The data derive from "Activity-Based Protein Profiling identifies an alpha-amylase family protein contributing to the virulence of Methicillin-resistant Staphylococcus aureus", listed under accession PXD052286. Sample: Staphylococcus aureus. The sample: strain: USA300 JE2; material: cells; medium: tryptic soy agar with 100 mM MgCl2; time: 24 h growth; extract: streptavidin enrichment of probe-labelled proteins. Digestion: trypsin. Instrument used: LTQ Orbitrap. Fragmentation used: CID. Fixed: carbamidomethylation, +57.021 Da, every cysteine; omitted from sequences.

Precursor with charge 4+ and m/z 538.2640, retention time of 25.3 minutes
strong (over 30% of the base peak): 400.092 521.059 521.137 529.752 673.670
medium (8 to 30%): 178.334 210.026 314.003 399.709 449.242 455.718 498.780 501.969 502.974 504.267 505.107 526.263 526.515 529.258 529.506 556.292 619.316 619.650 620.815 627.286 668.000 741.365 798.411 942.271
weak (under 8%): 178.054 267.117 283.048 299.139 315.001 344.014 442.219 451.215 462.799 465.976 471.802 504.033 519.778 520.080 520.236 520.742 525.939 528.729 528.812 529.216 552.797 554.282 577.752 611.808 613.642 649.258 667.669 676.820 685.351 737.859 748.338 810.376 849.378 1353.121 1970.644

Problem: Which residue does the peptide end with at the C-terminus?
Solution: Lysine, K.

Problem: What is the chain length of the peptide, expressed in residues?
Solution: Its length is 18 residues.

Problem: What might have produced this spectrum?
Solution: MYRPQSFEDVVGQEHVTK (confidence 99%)

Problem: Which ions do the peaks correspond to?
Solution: 267.117 = a2 | 399.709 = y7^2+ | 449.242 = y8^2+ | 451.215 = b3 | 455.718 = b7^2+ | 498.780 = y9^2+ | 520.236 = b8^2+ | 556.292 = y10^2+ | 577.752 = b9^2+ | 611.808 = y11-H2O^2+ | 619.316 = y16^3+ | 619.650 = y16^3+ M+1 | 620.815 = y11^2+ | 627.286 = b10^2+ | 673.670 = y17^3+ | 676.820 = b11^2+ | 737.859 = y13^2+ | 798.411 = y7

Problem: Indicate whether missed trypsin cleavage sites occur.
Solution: Missed sites: 0.